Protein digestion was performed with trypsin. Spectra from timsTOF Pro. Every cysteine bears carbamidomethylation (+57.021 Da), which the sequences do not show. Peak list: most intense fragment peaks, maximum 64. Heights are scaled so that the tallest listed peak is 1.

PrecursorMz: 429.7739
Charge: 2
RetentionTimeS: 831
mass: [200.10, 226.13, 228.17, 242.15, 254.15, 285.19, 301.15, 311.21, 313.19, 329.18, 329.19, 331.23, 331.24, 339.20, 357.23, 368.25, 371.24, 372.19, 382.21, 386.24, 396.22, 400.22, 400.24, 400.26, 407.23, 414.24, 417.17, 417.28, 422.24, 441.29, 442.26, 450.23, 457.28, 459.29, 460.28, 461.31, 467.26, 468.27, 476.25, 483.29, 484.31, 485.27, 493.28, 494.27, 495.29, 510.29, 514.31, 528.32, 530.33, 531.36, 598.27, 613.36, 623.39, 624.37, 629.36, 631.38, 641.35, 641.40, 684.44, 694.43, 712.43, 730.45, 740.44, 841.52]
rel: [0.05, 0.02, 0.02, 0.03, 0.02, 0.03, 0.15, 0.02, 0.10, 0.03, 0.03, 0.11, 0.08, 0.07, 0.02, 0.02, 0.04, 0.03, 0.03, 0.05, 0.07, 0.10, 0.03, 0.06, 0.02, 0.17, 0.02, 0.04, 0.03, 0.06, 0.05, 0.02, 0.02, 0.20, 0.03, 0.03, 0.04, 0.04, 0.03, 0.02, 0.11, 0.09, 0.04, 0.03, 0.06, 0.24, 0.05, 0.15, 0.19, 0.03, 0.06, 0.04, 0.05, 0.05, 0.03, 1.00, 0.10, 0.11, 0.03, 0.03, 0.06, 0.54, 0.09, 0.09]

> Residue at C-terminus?
Lysine, written K.

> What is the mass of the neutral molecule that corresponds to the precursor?
By the relation M = (m/z − 1.00728) × 2, M is 857.533 Da.

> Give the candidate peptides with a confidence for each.
KVGEAVKK - 0.90

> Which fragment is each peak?
b2 (228.17), b3 (285.19), a4 (386.24), b4-H2O (396.22), b4 (414.24), b5-H2O (467.26), b5 (485.27), y6 (631.38), a7 (684.44), b7-H2O (694.43), b7 (712.43), y7 (730.45)
Likely also present: KVTAQLAK, 2+, precursor 429.77. Ions: b4 (400.26), y4 (459.29), b5 (528.32), y5 (530.33), b6 (641.40)